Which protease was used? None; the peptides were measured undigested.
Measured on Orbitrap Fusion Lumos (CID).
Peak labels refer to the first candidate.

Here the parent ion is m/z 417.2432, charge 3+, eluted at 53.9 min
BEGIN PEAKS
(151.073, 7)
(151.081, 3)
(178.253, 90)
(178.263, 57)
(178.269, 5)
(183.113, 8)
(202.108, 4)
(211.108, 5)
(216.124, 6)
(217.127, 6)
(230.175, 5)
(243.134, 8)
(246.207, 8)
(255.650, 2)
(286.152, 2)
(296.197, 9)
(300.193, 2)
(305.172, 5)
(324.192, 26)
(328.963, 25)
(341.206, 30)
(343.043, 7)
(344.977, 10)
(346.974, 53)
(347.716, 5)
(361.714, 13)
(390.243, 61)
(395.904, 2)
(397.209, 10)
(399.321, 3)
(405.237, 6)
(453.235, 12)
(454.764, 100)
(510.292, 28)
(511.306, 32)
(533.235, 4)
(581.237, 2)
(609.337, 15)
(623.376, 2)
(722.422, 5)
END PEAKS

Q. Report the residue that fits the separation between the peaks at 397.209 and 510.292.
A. The difference is 113.083, which corresponds to leucine or isoleucine (L/I), residue mass 113.084.

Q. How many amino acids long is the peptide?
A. 10 residues long.

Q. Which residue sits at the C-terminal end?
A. Tyrosine, Y.

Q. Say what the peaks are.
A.
397.209,y3 +KSY
510.292,y4 +I
255.650,y4(2+)
623.376,y5 +L
390.243,y6(2+) +R
454.764,y7(2+) +E
511.306,y8(2+) +I
341.206,y8(3+)
211.108,b2-H2O
324.192,b3-H2O
453.235,b4-H2O
609.337,b5-H2O
305.172,b5-H2O(2+)
722.422,b6-H2O
361.714,b6-H2O(2+)
243.134,internal-IE
286.152,internal-ER

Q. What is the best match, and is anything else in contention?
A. EVIERLIKSY
Probability correct: 99%
Not ruled out: nothing close